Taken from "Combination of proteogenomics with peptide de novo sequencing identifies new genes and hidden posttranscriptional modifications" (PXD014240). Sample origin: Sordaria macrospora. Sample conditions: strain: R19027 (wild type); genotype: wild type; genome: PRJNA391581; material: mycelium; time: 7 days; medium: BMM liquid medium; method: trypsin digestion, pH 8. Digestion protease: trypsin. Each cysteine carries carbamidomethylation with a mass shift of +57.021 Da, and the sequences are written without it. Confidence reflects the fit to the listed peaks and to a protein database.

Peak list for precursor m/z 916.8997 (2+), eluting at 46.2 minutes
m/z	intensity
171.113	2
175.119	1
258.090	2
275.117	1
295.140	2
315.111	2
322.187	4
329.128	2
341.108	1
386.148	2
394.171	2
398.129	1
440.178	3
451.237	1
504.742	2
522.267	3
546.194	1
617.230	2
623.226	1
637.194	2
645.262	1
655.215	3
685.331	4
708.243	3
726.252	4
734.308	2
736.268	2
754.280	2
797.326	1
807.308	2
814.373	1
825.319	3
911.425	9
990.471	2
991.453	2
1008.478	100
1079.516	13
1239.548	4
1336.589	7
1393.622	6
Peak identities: 175.119 y1 +R, 322.187 y2 +F, 522.267 y4 +AE, 685.331 y5 +Y, 814.373 y6 +E, 911.425 y7 +P, 1008.478 y8 +P, 504.742 y8^2+, 1079.516 y9 +A, 1239.548 y10 +C, 1336.589 y11 +P, 1393.622 y12 +G, 171.113 b2 +VA, 440.178 b5 +N(-nh3)GD, 754.280 b8 +GPC, 825.319 b9 +A, 990.471 y8-18, 991.453 y8-17, 736.268 b8-18, 807.308 b9-18, 797.326 a9, 258.090 internal PC, 315.111 internal GPC, 329.128 internal PCA, 341.108 internal AN(-nh3)GD, 386.148 internal GPCA
Suggested sequence: VAN(-nh3)GDGPCAPPEYAEFR
Certainty: 70%
Also possible: none in contention